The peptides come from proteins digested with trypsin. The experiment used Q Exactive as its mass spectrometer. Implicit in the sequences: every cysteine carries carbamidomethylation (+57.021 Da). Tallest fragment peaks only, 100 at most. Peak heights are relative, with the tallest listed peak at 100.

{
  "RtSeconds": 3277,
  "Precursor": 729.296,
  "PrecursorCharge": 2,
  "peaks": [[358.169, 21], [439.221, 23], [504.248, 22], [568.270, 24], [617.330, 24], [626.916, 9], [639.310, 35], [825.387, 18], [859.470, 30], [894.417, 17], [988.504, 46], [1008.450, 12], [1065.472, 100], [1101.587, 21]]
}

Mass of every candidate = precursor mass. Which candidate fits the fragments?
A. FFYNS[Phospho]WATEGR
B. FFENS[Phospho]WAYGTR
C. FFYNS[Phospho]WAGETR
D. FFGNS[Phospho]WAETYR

Option D, FFGNS[Phospho]WAETYR. How many b and y ions does each candidate match? 0 for A, 0 for B, 0 for C and 4 for D.

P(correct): 0.99
Assignments: [(439.221, "y3"), (568.270, "y4"), (639.310, "y5"), (825.387, "y6"), (894.417, "y7-H3PO4"), (1008.450, "y8-H3PO4"), (1065.472, "y9-H3PO4")]